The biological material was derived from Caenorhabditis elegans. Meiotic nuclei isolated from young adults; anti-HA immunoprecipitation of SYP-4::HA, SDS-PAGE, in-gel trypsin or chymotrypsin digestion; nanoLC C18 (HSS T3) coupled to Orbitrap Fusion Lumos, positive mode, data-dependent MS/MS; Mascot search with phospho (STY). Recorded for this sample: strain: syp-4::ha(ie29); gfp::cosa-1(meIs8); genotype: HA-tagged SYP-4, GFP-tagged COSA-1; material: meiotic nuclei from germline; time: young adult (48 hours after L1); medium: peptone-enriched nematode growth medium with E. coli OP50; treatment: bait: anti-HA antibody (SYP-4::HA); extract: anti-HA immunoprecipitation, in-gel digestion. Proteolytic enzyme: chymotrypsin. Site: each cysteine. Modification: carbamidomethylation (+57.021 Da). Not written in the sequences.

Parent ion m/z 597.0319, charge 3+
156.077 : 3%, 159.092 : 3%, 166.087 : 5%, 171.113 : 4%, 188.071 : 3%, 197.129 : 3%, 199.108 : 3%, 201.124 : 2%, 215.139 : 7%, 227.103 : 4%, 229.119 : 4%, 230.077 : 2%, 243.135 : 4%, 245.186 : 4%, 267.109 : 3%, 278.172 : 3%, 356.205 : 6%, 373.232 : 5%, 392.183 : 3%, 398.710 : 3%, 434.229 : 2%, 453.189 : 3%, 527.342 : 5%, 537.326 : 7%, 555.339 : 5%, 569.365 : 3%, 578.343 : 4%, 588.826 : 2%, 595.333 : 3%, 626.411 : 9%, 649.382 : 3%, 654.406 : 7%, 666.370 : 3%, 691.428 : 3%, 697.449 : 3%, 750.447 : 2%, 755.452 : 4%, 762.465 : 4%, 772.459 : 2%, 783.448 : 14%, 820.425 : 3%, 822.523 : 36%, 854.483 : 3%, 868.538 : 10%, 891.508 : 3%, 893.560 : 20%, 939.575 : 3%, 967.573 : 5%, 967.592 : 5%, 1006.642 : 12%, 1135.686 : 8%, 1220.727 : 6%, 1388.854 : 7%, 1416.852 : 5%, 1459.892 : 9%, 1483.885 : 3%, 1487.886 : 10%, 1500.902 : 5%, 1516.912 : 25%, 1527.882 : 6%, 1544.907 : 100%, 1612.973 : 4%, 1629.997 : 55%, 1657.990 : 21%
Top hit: RQAKAVEIAPRPVAGLL [confident]
Modified residues: none
Calculated monoisotopic mass: 1788.0734 Da
Intensity explained: 80%
Bond coverage: 11 of 16
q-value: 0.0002
Source protein: Large ribosomal subunit protein eL13 (rpl-13, P91128)
Observed mass: 1788.074 Da
Cleavage: one end was not made by the enzyme
Ions assigned:
156.077 : 3% (none), 159.092 : 3% (none), 166.087 : 5% (none), 171.113 : 4% (internal-AV), 188.071 : 3% (none), 197.129 : 3% (internal-PV), 199.108 : 3% (none), 201.124 : 2% (internal-VE-CO), 215.139 : 7% (internal-EI-CO), 227.103 : 4% (none), 229.119 : 4% (internal-VE), 230.077 : 2% (none), 243.135 : 4% (internal-EI), 245.186 : 4% (y2), 267.109 : 3% (none), 278.172 : 3% (b5++), 356.205 : 6% (b3), 373.232 : 5% (none), 392.183 : 3% (none), 398.710 : 3% (none), 434.229 : 2% (none), 453.189 : 3% (none), 527.342 : 5% (a5), 537.326 : 7% (b5-H2O), 555.339 : 5% (b5), 569.365 : 3% (y6), 578.343 : 4% (internal-PRPVAG), 588.826 : 2% (none), 595.333 : 3% (none), 626.411 : 9% (a6), 649.382 : 3% (none), 654.406 : 7% (b6), 666.370 : 3% (none), 691.428 : 3% (none), 697.449 : 3% (none), 750.447 : 2% (none), 755.452 : 4% (a7), 762.465 : 4% (none), 772.459 : 2% (none), 783.448 : 14% (b7), 820.425 : 3% (none), 822.523 : 36% (y8), 854.483 : 3% (none), 868.538 : 10% (none), 891.508 : 3% (none), 893.560 : 20% (y9), 939.575 : 3% (a9), 967.573 : 5% (b9), 967.592 : 5% (none), 1006.642 : 12% (y10), 1135.686 : 8% (y11), 1220.727 : 6% (b11), 1388.854 : 7% (a13), 1416.852 : 5% (b13), 1459.892 : 9% (a14), 1483.885 : 3% (none), 1487.886 : 10% (b14), 1500.902 : 5% (none), 1516.912 : 25% (a15), 1527.882 : 6% (b15-NH3), 1544.907 : 100% (b15), 1612.973 : 4% (none), 1629.997 : 55% (a16), 1657.990 : 21% (b16)